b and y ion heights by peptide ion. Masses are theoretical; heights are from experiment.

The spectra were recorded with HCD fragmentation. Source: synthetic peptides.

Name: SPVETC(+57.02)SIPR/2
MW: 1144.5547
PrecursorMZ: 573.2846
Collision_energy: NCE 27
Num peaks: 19
175.119 40 y1
185.092 390 b2
272.172 380 y2
284.160 330 b3
367.187 40 y6++
385.256 50 y3
413.203 250 b4
481.242 60 y8++
514.251 70 b5
529.769 669 y9++
632.318 310 y5
674.281 20 b6
733.366 789 y6
761.313 20 b7
862.409 999 y7
874.398 40 b8
961.477 500 y8
971.450 20 b9
1058.530 20 y9

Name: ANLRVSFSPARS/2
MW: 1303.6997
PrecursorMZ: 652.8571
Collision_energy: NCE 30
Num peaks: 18
106.050 49 y1
186.087 219 b2
299.171 73 b3
430.241 122 y4
438.240 219 b8++
455.272 195 b4
486.767 49 b9++
503.775 49 y9++
517.273 195 y5
560.317 97 y10++
600.336 999 b11++
641.373 49 b6
664.341 171 y6
751.373 341 y7
788.441 171 b7
850.442 414 y8
875.473 439 b8
1043.563 171 b10

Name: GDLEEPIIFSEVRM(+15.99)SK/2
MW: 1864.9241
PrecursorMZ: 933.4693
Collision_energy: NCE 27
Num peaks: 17
286.140 176 b3
415.182 235 b4
537.281 59 y4
544.225 235 b5
636.350 59 y5
661.860 999 y11++
726.382 353 y12++
754.362 176 b7
790.903 118 y13++
847.445 470 y14++
852.424 235 y7
867.446 118 b8
999.493 529 y8
1112.577 294 y9
1225.661 59 y10
1322.714 881 y11
1451.756 118 y12

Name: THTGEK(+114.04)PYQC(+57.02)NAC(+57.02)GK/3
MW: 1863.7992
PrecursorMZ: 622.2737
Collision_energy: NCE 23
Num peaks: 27
204.134 60 y2
239.114 440 b2
340.162 80 b3
355.141 10 y6++
364.165 40 y3
384.685 120 b6++
419.171 30 y7++
433.212 40 b7++
435.202 30 y4
514.743 180 b8++
526.226 60 b5
549.229 400 y9++
578.773 210 b9++
658.788 60 b10++
670.298 100 y10++
709.276 310 y6
715.810 30 b11++
751.328 40 b12++
763.330 200 y12++
768.363 170 b6
813.854 999 y13++
831.343 80 b13++
837.334 200 y7
859.854 20 b14++
1000.398 50 y8
1028.480 30 b8
1097.450 200 y9

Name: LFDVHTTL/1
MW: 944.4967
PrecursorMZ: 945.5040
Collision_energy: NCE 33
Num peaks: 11
261.160 150 b2
334.197 30 y3
376.187 999 b3
471.256 879 y4
475.255 120 b4
570.325 180 y5
612.314 899 b5
685.352 220 y6
713.362 669 b6
814.409 200 b7
832.420 80 y7

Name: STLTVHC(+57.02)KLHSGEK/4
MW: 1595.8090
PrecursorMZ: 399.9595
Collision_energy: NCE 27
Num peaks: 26
147.113 130 y1
189.087 270 b2
279.138 70 y5++
320.177 20 b6++
333.177 50 y3
335.680 50 y6++
365.850 170 y9+++
398.873 210 y10+++
399.727 30 y7++
400.192 30 b7++
420.209 210 y4
432.556 579 y11+++
464.239 130 b8++
470.250 999 y12+++
479.742 250 y8++
503.933 140 y13+++
548.272 829 y9++
557.268 150 y5
597.806 380 y10++
632.827 30 b11++
648.330 779 y11++
670.352 80 y6
704.872 40 y12++
798.447 50 y7
958.477 120 y8
1095.536 20 y9

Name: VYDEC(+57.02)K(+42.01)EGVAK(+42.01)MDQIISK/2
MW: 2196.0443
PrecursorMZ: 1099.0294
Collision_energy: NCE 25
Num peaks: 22
234.145 519 y2
347.229 490 y3
460.313 180 y4
507.209 80 b4
588.372 200 y5
667.239 50 b5
703.398 230 y6
834.439 529 y7
837.345 170 b6
845.929 90 y14++
910.450 60 y15++
966.387 310 b7
1004.544 500 y8
1023.409 80 b8
1075.582 999 y9
1122.477 380 b9
1174.650 80 y10
1193.514 230 b10
1231.672 779 y11
1360.714 450 y12
1363.620 50 b11
1530.820 180 y13

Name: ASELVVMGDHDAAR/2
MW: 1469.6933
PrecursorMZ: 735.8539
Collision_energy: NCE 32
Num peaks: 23
159.076 100 b2
175.119 70 y1
246.156 20 y2
288.119 440 b3
317.193 210 y3
371.167 20 y7++
401.203 470 b4
432.220 60 y4
436.688 100 y8++
486.222 140 y9++
500.271 250 b5
535.756 90 y10++
569.279 460 y5
592.298 70 y11++
599.340 70 b6
656.819 20 y12++
684.306 70 y6
700.335 20 y13++
741.327 579 y7
872.368 789 y8
971.436 999 y9
1070.505 400 y10
1183.589 70 y11

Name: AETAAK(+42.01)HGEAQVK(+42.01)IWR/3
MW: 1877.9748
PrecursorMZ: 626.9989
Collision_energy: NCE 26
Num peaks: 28
175.119 20 y1
201.087 240 b2
302.135 70 b3
322.698 20 y4++
361.198 70 y2
372.232 10 y5++
436.261 20 y6++
469.222 40 b9++
471.780 10 y7++
474.282 110 y3
504.741 20 b10++
568.770 60 b11++
618.304 10 b12++
633.341 100 y10++
644.388 210 y4
718.394 90 y11++
743.456 190 y5
753.912 230 y12++
789.431 270 y13++
839.955 999 y14++
871.515 50 y6
904.476 50 y15++
937.437 40 b9
942.552 40 y7
1008.474 40 b10
1128.616 60 y9
1136.533 50 b11
1265.675 30 y10

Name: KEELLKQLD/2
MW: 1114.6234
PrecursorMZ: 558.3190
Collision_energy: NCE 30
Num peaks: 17
134.045 847 y1
247.129 652 y2
258.145 174 b2
375.187 239 y3
387.187 174 b3
435.258 304 b7++
491.800 999 b8++
494.271 109 y8++
500.271 217 b4
503.282 413 y4
613.356 782 b5
616.366 326 y5
729.451 196 y6
741.451 478 b6
858.493 434 y7
869.509 304 b7
987.536 413 y8

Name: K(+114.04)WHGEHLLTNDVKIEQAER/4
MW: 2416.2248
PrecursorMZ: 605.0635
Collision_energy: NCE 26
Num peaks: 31
175.119 70 y1
375.199 70 y3
429.224 100 b2
437.243 130 y7++
445.207 290 b6++
486.777 719 y8++
501.749 300 b7++
503.257 130 y4
544.291 80 y9++
558.291 180 b8++
566.283 80 b3
595.985 40 b14+++
601.312 240 y10++
608.815 90 b9++
617.990 140 y16+++
632.300 320 y5
638.999 40 b15+++
651.836 440 y11++
663.676 330 y17+++
708.378 490 y12++
723.350 999 b11++
725.703 50 y18+++
745.384 390 y6
752.347 60 b5
764.920 190 y13++
772.884 350 b12++
833.450 50 y14++
836.931 80 b13++
873.479 140 y7
889.406 100 b6
1002.490 40 b7

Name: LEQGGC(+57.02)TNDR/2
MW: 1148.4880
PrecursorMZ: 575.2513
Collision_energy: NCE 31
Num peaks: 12
175.119 200 y1
243.134 300 b2
371.193 80 b3
390.159 80 y7++
404.189 170 y3
454.188 230 y8++
505.237 240 y4
665.267 80 y5
722.289 200 y6
779.310 999 y7
907.369 739 y8
1036.411 80 y9

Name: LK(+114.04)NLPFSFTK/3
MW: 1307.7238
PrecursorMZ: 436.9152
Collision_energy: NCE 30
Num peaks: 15
147.113 140 y1
235.640 20 b3++
248.160 340 y2
292.182 20 b4++
340.708 20 b5++
356.229 200 b2
363.695 440 y6++
395.229 190 y3
470.272 839 b3
482.261 629 y4
583.356 539 b4
629.329 709 y5
680.409 30 b5
726.382 999 y6
953.509 20 y8